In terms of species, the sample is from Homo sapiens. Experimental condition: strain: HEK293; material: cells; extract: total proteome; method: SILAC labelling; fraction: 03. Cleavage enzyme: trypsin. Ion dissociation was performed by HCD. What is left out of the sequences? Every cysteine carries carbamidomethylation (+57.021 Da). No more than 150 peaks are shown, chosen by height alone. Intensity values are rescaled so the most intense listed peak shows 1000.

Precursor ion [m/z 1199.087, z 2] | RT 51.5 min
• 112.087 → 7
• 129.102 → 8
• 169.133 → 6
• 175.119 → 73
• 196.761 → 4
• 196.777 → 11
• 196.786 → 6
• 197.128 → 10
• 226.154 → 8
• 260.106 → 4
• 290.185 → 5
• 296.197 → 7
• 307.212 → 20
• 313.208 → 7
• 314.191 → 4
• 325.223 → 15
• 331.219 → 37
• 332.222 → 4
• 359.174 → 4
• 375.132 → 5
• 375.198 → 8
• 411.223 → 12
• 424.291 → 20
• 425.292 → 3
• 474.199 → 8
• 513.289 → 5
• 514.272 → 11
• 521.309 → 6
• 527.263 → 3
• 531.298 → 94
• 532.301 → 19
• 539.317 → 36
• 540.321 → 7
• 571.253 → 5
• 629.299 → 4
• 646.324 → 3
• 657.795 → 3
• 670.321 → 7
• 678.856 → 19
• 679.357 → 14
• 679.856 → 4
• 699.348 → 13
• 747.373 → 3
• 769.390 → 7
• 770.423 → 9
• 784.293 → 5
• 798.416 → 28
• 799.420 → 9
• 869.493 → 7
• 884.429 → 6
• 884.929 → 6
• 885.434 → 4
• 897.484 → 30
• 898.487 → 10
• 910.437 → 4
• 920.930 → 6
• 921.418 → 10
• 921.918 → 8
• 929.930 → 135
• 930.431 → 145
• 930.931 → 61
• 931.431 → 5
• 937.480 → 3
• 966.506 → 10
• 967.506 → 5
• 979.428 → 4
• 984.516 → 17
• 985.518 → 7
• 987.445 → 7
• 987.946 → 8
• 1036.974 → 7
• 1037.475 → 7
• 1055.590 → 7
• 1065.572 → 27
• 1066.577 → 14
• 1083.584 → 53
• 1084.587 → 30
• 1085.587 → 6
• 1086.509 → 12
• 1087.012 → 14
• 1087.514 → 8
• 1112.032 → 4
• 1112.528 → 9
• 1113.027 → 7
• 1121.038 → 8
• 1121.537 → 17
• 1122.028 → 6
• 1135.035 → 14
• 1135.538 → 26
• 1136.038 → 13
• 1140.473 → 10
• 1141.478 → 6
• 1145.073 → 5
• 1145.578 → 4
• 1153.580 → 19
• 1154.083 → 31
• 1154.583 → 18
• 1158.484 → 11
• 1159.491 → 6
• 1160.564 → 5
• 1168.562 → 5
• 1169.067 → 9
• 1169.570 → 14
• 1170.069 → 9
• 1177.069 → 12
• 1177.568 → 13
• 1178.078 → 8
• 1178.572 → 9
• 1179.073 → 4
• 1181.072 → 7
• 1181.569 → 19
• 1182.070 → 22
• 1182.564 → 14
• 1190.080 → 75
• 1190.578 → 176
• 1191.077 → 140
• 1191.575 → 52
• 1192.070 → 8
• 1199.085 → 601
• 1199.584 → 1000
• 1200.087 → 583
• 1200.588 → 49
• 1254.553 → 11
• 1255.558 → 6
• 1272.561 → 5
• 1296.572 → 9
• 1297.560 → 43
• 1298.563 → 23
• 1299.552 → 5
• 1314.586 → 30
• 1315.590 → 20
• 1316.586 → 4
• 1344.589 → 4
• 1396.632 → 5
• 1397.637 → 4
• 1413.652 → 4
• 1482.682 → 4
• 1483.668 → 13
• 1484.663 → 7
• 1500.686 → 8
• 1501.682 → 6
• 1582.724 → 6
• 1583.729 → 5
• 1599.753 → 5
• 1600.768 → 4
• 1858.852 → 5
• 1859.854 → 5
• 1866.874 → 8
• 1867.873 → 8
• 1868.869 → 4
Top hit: KPVVDCVVSVPCFYTDAERR, 99%
Molecular formula: C104H165N29O32S2; Intensity explained: 91%; Source protein: Heat shock 70 kDa protein 4 (HSPA4, P34932); Position in protein: 135-154; Protein's organism: Homo sapiens; Neutral mass: 2396.159 Da
Peaks accounted for: 175.12 [y1]; 331.22 [y2]; 531.30 [y4]; 646.32 [y5]; 747.37 [y6]; 910.44 [y7]; 1314.59 [y10]; 657.80 [y10(2+)]; 1413.65 [y11]; 1500.69 [y12]; 1599.75 [y13]; 1858.85 [y15]; 929.93 [y15(2+)]; 987.45 [y16(2+)]; 1036.97 [y17(2+)]; 1086.51 [y18(2+)]; 1135.04 [y19(2+)]; 226.15 [b2]; 325.22 [b3]; 424.29 [b4]; 539.32 [b5]; 699.35 [b6]; 798.42 [b7]; 897.48 [b8]; 984.52 [b9]; 1083.58 [b10]; 1866.87 [b16]; 1112.03 [b19(2+)]; 313.21 [y2-H2O]; 314.19 [y2-NH3]; 513.29 [y4-H2O]; 514.27 [y4-NH3]; 629.30 [y5-NH3]; 1296.57 [y10-H2O]; 1297.56 [y10-NH3]; 1396.63 [y11-NH3]; 1482.68 [y12-H2O]; 1483.67 [y12-NH3]; 1582.72 [y13-NH3]; 920.93 [y15-H2O(2+)]; 921.42 [y15-NH3(2+)]; 307.21 [b3-H2O]; 521.31 [b5-H2O]; 966.51 [b9-H2O]; 1065.57 [b10-H2O]; 770.42 [a7]; 869.49 [a8]; 1055.59 [a10]; 1190.08 [p-H2O(2+)]; 1190.58 [p-NH3(2+)]; 1199.09 [p(2+)]; 169.13 [int. PV-CO]; 197.13 [int. PV]; 260.11 [int. CV]; 296.20 [int. PVV]; 359.17 [int. CVV]; 375.13 [int. VDC]; 411.22 [int. PVVD]; 474.20 [int. VVDC]; 571.25 [int. PVVDC]; 670.32 [int. PVVDCV]; 784.29 [int. PCFYTD]; 112.09 [imm R-NH3]; 332.22 [y2+i]; 425.29 [b4+i]; 532.30 [y4+i]; 540.32 [b5+i]; 799.42 [b7+i]; 898.49 [b8+i]; 921.92 [y15-NH3(2+)+i]; 930.43 [y15(2+)+i]; 930.93 [y15(2+)+2i]; 931.43 [y15(2+)+3i]; 967.51 [b9-H2O+i]; 985.52 [b9+i]; 987.95 [y16(2+)+i]; 1037.48 [y17(2+)+i]; 1066.58 [b10-H2O+i]; 1084.59 [b10+i]; 1085.59 [b10+2i]; 1087.01 [y18(2+)+i]; 1087.51 [y18(2+)+2i]; 1112.53 [b19(2+)+i]; 1113.03 [b19(2+)+2i]; 1135.54 [y19(2+)+i]; 1136.04 [y19(2+)+2i]; 1191.08 [p-NH3(2+)+i]; 1191.58 [p-NH3(2+)+2i]; 1192.07 [p-NH3(2+)+3i]; 1199.58 [p(2+)+i]; 1200.09 [p(2+)+2i]; 1200.59 [p(2+)+3i]; 1298.56 [y10-NH3+i]; 1315.59 [y10+i]; 1316.59 [y10+2i]; 1397.64 [y11-NH3+i]; 1484.66 [y12-NH3+i]; 1501.68 [y12+i]; 1583.73 [y13-NH3+i]; 1600.77 [y13+i]; 1859.85 [y15+i]; 1867.87 [b16+i]; 1868.87 [b16+2i]